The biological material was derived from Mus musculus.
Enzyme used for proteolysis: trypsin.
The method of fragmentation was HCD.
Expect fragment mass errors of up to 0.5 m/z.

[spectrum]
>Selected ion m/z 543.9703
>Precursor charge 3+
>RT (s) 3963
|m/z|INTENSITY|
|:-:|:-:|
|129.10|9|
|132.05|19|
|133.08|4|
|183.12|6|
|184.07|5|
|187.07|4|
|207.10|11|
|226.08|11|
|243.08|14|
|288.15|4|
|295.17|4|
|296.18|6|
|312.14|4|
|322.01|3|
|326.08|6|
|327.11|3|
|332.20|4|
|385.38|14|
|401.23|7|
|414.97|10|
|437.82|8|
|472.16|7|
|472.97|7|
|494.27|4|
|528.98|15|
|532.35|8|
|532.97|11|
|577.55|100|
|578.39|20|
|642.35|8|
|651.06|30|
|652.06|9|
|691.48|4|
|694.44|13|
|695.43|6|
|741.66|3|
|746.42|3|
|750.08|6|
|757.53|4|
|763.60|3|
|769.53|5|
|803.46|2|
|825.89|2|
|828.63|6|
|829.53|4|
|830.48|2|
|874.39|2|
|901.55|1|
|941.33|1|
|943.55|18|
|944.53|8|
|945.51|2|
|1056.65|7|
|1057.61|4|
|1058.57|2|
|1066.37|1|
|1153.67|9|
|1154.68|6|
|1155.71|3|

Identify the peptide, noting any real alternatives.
{"NQSFPLDADKILLR": "99%"}

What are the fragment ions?
577.55 [y10²⁺], 651.06 [y11²⁺], 943.55 [y8], 528.98 [y9²⁺], 243.08 [b2], 385.38 [y10³⁺], 694.44 [y12²⁺], 226.08 [b2-NH3], 414.97 [y7²⁺], 1153.67 [y10], 944.53 [y8 iso1], 401.23 [y3], 1056.65 [y9], 1154.68 [y10 iso1], 828.63 [y7], 1057.61 [y9 iso1], 288.15 [y2], 757.53 [y6], 312.14 [b3-H2O]

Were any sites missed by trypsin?
Total missed: 1 (after K10).

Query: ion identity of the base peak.
The annotation at m/z 577.55 is y10²⁺, which stands for the last 10 residues (PLDADKILLR), charge 2+.

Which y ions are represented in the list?
y2, y3, y6, y7, y8, y9, y10, y11 and y12.